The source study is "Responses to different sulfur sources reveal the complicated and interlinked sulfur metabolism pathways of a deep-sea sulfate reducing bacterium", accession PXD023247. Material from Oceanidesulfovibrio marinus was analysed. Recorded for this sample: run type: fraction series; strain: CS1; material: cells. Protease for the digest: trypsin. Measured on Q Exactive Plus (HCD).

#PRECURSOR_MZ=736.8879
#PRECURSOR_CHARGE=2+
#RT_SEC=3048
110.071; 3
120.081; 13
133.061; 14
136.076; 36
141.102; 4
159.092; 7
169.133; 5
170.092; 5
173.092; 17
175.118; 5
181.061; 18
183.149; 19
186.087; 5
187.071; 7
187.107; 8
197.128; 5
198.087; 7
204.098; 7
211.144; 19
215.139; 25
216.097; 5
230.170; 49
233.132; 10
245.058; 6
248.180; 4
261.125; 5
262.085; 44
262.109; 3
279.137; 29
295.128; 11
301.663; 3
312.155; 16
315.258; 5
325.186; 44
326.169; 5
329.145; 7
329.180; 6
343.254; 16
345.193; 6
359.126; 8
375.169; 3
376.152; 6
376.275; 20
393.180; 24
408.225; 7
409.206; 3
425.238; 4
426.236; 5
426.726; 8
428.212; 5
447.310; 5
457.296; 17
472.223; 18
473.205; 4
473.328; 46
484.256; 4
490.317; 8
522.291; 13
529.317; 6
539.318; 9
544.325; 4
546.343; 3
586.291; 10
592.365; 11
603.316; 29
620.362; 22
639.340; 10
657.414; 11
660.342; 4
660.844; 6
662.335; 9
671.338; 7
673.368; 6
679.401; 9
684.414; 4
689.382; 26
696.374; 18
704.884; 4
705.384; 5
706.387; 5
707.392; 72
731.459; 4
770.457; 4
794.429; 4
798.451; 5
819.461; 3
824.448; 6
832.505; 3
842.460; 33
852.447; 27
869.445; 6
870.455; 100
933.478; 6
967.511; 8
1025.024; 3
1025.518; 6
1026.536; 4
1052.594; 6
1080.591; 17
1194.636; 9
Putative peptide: (+229.16)-LNYSYPLNM(+15.99)L
Confidence: 0.99
Other possibilities: nothing close
Modified residues: a TMT 6/10/11-plex tag on the N-terminus and oxidation on M9; Chemical formula: C65[13C]4H106N13[15N]O19S; Calculated mass: 1471.7584 Da; Precursor error: +1.9 ppm; Share of listed intensity explained: 54%; Bonds covered: 8 of 9; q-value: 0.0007; From protein: ABC transporter substrate-binding protein (DQK91_16210, A0A6P1ZEA1); Organism: Oceanidesulfovibrio marinus; Neutral mass: 1471.761 Da; Order not fixed by the main ion series: M9-L10
Fragment annotation: immonium Y at 136.076, y2-CH4SO at 215.139, intact tag at 230.170, y2-H2O at 261.125, y2 at 279.137, a1 at 315.258, PLN internal at 325.186, y3-CH4SO at 329.180, b1 at 343.254, y3-H2O at 375.169, y3-NH3 at 376.152, y3 at 393.180, b2 at 457.296, PLNM(+15.99) internal at 472.223, y5-CH4SO at 539.318, y5-NH3 at 586.291, a3 at 592.365, y5 at 603.316, b3 at 620.362, a4 at 679.401, b4-H2O at 689.382, parent-CH4SO^2 at 704.884, parent-CH4SO^2 M+1 at 705.384, b4 at 707.392, a5 at 842.460, b5-H2O at 852.447, b5 at 870.455, b6 at 967.511, a7 at 1052.594, b7 at 1080.591, b8 at 1194.636